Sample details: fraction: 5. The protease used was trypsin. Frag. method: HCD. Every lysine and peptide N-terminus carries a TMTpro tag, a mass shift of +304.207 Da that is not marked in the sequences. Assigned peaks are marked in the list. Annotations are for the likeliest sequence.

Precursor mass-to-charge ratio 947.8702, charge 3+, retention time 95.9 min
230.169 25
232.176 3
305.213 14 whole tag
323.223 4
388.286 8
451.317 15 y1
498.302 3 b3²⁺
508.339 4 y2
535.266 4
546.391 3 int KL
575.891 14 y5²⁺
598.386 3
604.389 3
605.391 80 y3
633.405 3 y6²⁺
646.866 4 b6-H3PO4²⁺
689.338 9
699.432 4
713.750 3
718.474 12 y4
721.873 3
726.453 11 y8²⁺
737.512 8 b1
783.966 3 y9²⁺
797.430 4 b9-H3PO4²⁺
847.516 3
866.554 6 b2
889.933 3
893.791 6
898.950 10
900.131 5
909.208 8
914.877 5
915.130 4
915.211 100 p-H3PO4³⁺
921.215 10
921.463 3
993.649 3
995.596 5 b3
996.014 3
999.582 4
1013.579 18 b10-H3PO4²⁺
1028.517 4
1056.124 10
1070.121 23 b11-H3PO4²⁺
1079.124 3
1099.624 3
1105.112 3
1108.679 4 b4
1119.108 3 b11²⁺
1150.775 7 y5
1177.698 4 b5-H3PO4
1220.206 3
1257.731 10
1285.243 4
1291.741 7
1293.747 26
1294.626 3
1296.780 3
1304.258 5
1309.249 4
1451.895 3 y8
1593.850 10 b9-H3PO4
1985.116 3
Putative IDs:
1) KEELS[+79.9663]DSVDKLPGK	confident
Elemental formula: C98[13C]28H214N21[15N]8O40P
Precursor error: -5.4 ppm
Cleavages seen: 12 of 13
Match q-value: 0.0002